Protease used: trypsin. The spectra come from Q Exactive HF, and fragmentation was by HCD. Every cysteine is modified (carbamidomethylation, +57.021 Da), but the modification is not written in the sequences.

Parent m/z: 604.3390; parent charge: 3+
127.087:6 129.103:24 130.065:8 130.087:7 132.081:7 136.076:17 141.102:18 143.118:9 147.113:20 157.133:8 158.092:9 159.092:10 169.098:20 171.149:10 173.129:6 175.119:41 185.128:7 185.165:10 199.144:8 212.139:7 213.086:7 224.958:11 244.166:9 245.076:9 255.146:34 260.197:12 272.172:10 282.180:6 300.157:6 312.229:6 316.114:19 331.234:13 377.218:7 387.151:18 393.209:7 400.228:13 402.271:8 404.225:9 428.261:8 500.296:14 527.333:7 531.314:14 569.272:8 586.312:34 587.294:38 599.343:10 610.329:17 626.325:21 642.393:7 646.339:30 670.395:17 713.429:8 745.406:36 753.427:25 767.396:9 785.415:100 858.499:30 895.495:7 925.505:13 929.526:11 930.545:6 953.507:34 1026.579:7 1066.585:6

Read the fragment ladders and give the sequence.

Charge 3+ and m/z 604.3390 put the neutral mass of the precursor at 1809.995 Da.

For the y series, read from the C-terminus and start from water plus a proton (19.018):
y1 147.113: +128.095 = K
y2 260.197: +113.084 = L/I
y3 331.234: +71.037 = A
y4 402.271: +71.037 = A
y5 531.314: +129.043 = E
y6 646.339: +115.025 = D
y7 745.406: +99.067 = V
y8 858.499: +113.093 = L/I
y9 929.526: +71.027 = A
y10 1026.579: +97.053 = P
Gap between the last y ion and the whole peptide (MH+): 784.42 = a gap (residues unknown)

b ions in order from the N-terminus, measured from a proton (1.007):
b ion 599.343: +598.336 = a gap (residues unknown)
b ion 670.395: +71.052 = A
b ion 785.415: +115.020 = D
b ion 953.507: +168.092 = possibly A + P
b ion 1066.585: +113.078 = L/I

That gives <gap 598.336>ADPALVDEAALK; these steps do not settle the rest. Each L may be isoleucine.

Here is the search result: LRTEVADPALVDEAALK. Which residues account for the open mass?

598.336 = LRTEV (calculated 598.344)
Peptide mass: 1809.984 Da (calculated).

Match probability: 99%
What each peak is:
147.113 → y1
260.197 → y2
331.234 → y3
402.271 → y4
531.314 → y5
646.339 → y6
745.406 → y7
858.499 → y8
929.526 → y9
1026.579 → y10
599.343 → b5
670.395 → b6
785.415 → b7
393.209 → b7(2+)
953.507 → b9
1066.585 → b10
129.103 → y1-H2O
130.087 → y1-NH3
127.087 → b2-NH3(2+)
767.396 → b7-H2O
642.393 → a6
925.505 → a9
282.180 → int. PAL
300.157 → int. EVA
316.114 → int. DEA
387.151 → int. DEAA